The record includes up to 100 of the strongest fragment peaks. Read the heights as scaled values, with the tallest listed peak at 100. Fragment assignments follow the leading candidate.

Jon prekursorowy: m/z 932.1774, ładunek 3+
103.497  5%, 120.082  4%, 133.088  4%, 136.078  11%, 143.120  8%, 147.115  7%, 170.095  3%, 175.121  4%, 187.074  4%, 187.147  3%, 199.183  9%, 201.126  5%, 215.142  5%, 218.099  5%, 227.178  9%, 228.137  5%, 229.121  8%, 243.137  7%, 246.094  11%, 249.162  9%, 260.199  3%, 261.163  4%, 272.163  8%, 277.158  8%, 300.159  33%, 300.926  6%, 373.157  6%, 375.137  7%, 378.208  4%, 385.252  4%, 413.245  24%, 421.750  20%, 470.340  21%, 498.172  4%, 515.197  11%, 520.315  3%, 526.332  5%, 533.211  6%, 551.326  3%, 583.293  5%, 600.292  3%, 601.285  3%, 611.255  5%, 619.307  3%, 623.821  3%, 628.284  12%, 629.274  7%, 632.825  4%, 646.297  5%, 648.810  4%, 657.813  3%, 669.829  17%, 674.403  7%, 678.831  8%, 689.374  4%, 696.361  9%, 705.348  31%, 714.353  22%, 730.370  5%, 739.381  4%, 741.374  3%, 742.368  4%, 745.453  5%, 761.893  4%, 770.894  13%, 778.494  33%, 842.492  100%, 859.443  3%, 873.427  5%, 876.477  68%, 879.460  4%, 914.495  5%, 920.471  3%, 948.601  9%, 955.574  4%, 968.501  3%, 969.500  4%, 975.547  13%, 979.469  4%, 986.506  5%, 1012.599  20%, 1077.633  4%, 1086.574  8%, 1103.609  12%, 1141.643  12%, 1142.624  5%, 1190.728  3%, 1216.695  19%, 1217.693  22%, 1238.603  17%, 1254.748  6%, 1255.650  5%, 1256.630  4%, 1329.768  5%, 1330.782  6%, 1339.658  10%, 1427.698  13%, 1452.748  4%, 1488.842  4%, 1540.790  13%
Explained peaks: 136.078 imm(Y); 147.115 y1; 187.147 y3++; 249.162 a2; 260.199 y2; 277.158 b2; 300.159 int IEG; 373.157 int PAGM[Oxidation]; 378.208 b3; 413.245 int IIEG; 421.750 y8++; 470.340 y4; 619.307 b12-H2O++; 669.829 b13-H2O++; 674.403 y6; 678.831 b13++; 705.348 b14-H2O++; 714.353 b14++; 761.893 b15-H2O++; 770.894 b15++; 778.494 y8-CH4SO; 842.492 y8; 920.471 b18++; 948.601 y10-CH4SO; 955.574 y9; 1012.599 y10; 1141.643 y11; 1190.728 y12-CH4SO; 1427.698 b14; 1540.790 b15
Best hit: YLTAGESHGPELTAIIEGLPAGM[Oxidation]PLLK, high
Mods: oxidation on M23 | Precursor mass error: +17.2 ppm | Bonds covered: 14 of 26 | Neutral mass: 2793.510 Da | Residues whose order the peaks leave open: Y1-L2, A4-T13, P20-A21, G22-M23
Probably co-isolated: NMEGTIIQVPPMFSAVK, 2+, precursor 931.50. Ions: 246.094 b2; 375.137 b3; 533.211 b5; 551.326 y5; 646.297 b6; 876.477 y8; 975.547 y9; 986.506 b9; 1103.609 y10; 1216.695 y11; 1329.768 y12

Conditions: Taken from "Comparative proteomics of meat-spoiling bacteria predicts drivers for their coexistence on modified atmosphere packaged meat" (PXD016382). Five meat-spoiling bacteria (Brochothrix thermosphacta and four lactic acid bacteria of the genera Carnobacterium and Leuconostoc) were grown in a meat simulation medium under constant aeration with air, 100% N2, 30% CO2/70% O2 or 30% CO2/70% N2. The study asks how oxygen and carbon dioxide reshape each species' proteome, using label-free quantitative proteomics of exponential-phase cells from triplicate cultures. Sample details: material: bacterial cells; medium: meat simulation medium; time: exponential growth phase. Protease: trypsin. Instrument = Q Exactive HF-X; fragmentation = HCD.